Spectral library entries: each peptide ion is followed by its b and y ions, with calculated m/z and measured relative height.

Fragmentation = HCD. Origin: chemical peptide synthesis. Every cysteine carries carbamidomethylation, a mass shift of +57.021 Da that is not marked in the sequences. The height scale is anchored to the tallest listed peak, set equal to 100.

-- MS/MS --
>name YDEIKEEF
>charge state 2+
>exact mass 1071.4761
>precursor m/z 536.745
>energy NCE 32
m/z,RA,annotation
166.086,81,y(1)
279.098,100,b(2)
295.129,3,y(2)
408.140,42,b(3)
424.171,6,y(3)
454.206,3,b(7)++
521.224,8,b(4)
552.266,100,y(4)
649.319,2,b(5)
665.350,47,y(5)
778.362,14,b(6)
794.393,56,y(6)
907.404,18,b(7)
909.420,74,y(7)

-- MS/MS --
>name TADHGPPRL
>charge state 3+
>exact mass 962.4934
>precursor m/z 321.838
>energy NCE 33
m/z,RA,annotation
132.102,2,y(1)
173.092,2,b(2)
213.093,3,b(4)++
241.658,1,y(4)++
288.203,5,y(2)
338.698,24,y(6)++
385.256,23,y(3)
396.212,5,y(7)++
431.730,3,y(8)++
482.309,44,y(4)
539.330,100,y(5)
676.389,5,y(6)

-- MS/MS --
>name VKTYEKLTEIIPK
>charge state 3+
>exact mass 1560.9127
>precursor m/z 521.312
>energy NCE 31
m/z,RA,annotation
147.113,16,y(1)
228.171,22,b(2)
244.166,100,y(2)
329.218,3,b(3)
350.716,2,y(6)++
357.250,7,y(3)
375.213,1,b(6)++
407.258,2,y(7)++
431.755,4,b(7)++
470.334,5,y(4)
471.305,4,y(8)++
482.279,6,b(8)++
492.282,1,b(4)
535.826,4,y(9)++
546.800,5,b(9)++
599.376,8,y(5)
603.342,11,b(10)++
617.358,12,y(10)++
621.324,3,b(5)
659.884,5,b(11)++
667.882,85,y(11)++
700.424,18,y(6)
731.929,14,y(12)++
749.419,4,b(6)
813.508,8,y(7)
862.503,1,b(7)
941.603,3,y(8)
1070.646,3,y(9)
1092.594,6,b(9)
1205.678,2,b(10)

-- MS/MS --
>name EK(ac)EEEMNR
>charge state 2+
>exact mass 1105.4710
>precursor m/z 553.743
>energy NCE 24
m/z,RA,annotation
175.119,9,y(1)
289.162,25,y(2)
300.155,20,b(2)
420.202,37,y(3)
489.221,10,y(7)++
549.245,41,y(4)
678.288,56,y(5)
807.330,100,y(6)

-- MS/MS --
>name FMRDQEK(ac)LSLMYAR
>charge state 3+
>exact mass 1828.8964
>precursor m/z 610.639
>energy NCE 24
m/z,RA,annotation
175.119,2,y(1)
246.156,4,y(2)
270.634,3,y(4)++
327.176,1,y(5)++
370.692,3,y(6)++
404.176,2,b(6)++
409.219,20,y(3)
427.234,2,y(7)++
435.217,1,b(3)
489.229,58,b(7)++
512.286,5,y(8)++
540.260,56,y(4)
545.771,22,b(8)++
589.287,19,b(9)++
645.829,4,b(10)++
653.344,33,y(5)
678.303,5,b(5)
740.376,100,y(6)
776.401,11,y(12)++
807.345,13,b(6)
841.921,4,y(13)++
853.460,41,y(7)
977.451,28,b(7)
1023.566,4,y(8)
1090.535,11,b(8)
1177.567,4,b(9)
1290.651,1,b(10)

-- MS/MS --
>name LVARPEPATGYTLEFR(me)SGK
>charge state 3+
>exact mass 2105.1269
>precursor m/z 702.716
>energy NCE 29
m/z,RA,annotation
147.113,4,y(1)
204.134,3,y(2)
213.160,16,b(2)
291.166,5,y(3)
333.700,5,b(6)++
382.227,10,b(7)++
417.745,5,b(8)++
425.743,22,y(7)++
440.298,12,b(4)
461.283,6,y(4)
468.269,15,b(9)++
476.267,49,y(8)++
496.780,11,b(10)++
557.798,27,y(9)++
578.311,19,b(11)++
586.309,26,y(10)++
608.352,57,y(5)
628.835,32,b(12)++
636.833,20,y(11)++
666.393,36,b(6)
720.878,12,y(13)++
737.394,100,y(6)
823.433,4,b(15)++
833.925,5,y(15)++
834.483,47,b(8)
850.478,84,y(7)
908.491,12,b(16)++
935.531,26,b(9)
947.495,24,y(17)++
951.526,93,y(8)
980.518,12,b(18)++
992.552,79,b(10)
997.029,6,y(18)++
1114.589,14,y(9)
1155.616,28,b(11)
1171.611,25,y(10)
1256.663,17,b(12)
1272.658,5,y(11)

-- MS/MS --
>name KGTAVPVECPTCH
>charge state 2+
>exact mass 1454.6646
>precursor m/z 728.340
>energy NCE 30
m/z,RA,annotation
156.077,35,y(1)
186.124,7,b(2)
287.171,7,b(3)
316.107,17,y(2)
358.208,13,b(4)
417.155,3,y(3)
457.277,78,b(5)
500.205,6,y(8)++
514.208,33,y(4)
554.330,2,b(6)
653.398,4,b(7)
674.238,16,y(5)
782.441,7,b(8)
803.281,9,y(6)
902.349,3,y(7)
942.471,8,b(9)
999.402,100,y(8)
1098.471,6,y(9)
1140.572,4,b(11)
1169.508,3,y(10)
1300.602,5,b(12)
1327.577,2,y(12)